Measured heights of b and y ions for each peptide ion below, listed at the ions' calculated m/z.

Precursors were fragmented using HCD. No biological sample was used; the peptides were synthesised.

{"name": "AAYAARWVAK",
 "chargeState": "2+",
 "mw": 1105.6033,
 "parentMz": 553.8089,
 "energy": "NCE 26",
 "mz": [143.081, 147.113, 218.150, 306.145, 482.772, 518.290, 659.399, 730.436, 790.399, 801.473, 889.468, 960.505, 964.536],
 "RelativeIntensity": [10, 40, 40, 20, 100, 40, 10, 30, 10, 40, 70, 90, 30],
 "assignment": ["b2", "y1", "y2", "b3", "y8^2+", "y9^2+", "y5", "y6", "b7", "y7", "b8", "b9", "y8"]}

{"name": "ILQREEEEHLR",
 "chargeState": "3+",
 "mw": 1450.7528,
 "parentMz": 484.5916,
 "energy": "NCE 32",
 "mz": [175.119, 213.135, 227.175, 288.203, 425.262, 549.270, 554.305, 582.786, 613.300, 669.842, 683.347, 769.420, 812.390, 898.463, 941.432, 1027.505],
 "RelativeIntensity": [7, 3, 3, 4, 7, 5, 5, 1, 63, 100, 3, 2, 1, 2, 2, 1],
 "assignment": ["y1", "y3^2+", "b2", "y2", "y3", "y8^2+", "y4", "b9^2+", "y9^2+", "y10^2+", "y5", "b6", "y6", "b7", "y7", "b8"]}

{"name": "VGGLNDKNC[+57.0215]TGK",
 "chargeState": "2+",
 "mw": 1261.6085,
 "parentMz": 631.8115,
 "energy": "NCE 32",
 "mz": [147.113, 157.097, 204.134, 214.119, 305.182, 327.203, 441.246, 465.213, 468.714, 525.256, 553.767, 556.273, 579.255, 582.277, 684.367, 707.350, 798.410, 822.377, 936.420, 958.441, 1049.504, 1059.489, 1106.526, 1116.510, 1163.547],
 "RelativeIntensity": [12, 9, 23, 33, 13, 5, 3, 11, 19, 13, 42, 7, 22, 100, 3, 23, 5, 22, 44, 4, 2, 4, 7, 4, 11],
 "assignment": ["y1", "b2", "y2", "b3", "y3", "b4", "b5", "y4", "y8^2+", "y9^2+", "y10^2+", "b6", "y5", "y11^2+", "b7", "y6", "b8", "y7", "y8", "b9", "y9", "b10", "y10", "b11", "y11"]}

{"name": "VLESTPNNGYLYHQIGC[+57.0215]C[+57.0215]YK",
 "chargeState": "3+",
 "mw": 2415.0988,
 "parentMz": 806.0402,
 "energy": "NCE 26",
 "mz": [213.160, 342.202, 429.234, 470.207, 530.282, 533.234, 671.308, 687.259, 781.350, 800.343, 838.371, 895.393, 928.402, 943.919, 994.443, 1037.959, 1065.460, 1102.480, 1159.022, 1228.524, 1341.608],
 "RelativeIntensity": [27, 7, 2, 2, 1, 1, 2, 6, 4, 5, 3, 4, 3, 100, 16, 36, 5, 47, 5, 4, 3],
 "assignment": ["b2", "b3", "b4", "y3", "b5", "y8^2+", "y10^2+", "y5", "y12^2+", "y6", "y13^2+", "y14^2+", "y7", "y15^2+", "y16^2+", "y17^2+", "y8", "y18^2+", "y19^2+", "y9", "y10"]}

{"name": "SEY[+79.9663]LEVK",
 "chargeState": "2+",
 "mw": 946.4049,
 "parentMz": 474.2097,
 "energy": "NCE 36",
 "mz": [147.113, 217.082, 246.181, 375.224, 460.112, 488.308, 573.196, 702.238, 731.338, 860.380],
 "RelativeIntensity": [88, 57, 100, 22, 70, 26, 13, 1, 74, 12],
 "assignment": ["y1", "b2", "y2", "y3", "b3", "y4", "b4", "b5", "y5", "y6"]}

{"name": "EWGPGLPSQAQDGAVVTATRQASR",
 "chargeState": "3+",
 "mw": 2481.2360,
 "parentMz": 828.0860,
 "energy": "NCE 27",
 "mz": [608.841, 640.309, 730.384, 765.903, 829.932, 873.448, 921.974, 978.516, 1007.027, 1055.554, 1084.064, 1216.676],
 "RelativeIntensity": [5, 8, 2, 4, 2, 4, 100, 2, 2, 5, 6, 1],
 "assignment": ["y12^2+", "b6", "y14^2+", "y15^2+", "y16^2+", "y17^2+", "y18^2+", "y19^2+", "y20^2+", "y21^2+", "y22^2+", "y12"]}